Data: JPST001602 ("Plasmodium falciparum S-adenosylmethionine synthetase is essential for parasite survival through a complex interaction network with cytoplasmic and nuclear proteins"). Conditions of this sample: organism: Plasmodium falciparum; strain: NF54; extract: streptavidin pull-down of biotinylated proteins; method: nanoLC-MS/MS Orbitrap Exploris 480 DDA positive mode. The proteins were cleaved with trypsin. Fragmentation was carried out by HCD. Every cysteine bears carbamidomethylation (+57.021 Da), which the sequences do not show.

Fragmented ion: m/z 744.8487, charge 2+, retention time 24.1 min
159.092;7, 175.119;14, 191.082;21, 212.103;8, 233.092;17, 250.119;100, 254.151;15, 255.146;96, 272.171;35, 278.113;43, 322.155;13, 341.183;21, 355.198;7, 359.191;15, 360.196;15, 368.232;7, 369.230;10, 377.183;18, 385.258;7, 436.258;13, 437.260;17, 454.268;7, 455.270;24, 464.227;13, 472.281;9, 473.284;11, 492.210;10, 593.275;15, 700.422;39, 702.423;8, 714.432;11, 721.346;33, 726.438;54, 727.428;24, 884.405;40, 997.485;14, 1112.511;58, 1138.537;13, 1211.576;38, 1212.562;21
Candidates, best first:
* NYVDIYQEETSK - 0.99
Mods: none
Molecular formula: C65H97N15O25
Error: +3.3 ppm
Cleavages seen: 7 of 11
Measured neutral mass: 1487.683 Da
Annotated peaks: 250.119 = a2; 278.113 = b2; 377.183 = b3; 464.227 = y4; 492.210 = b4; 593.275 = y5; 721.346 = y6; 884.405 = y7; 997.485 = y8; 1112.511 = y9; 1211.576 = y10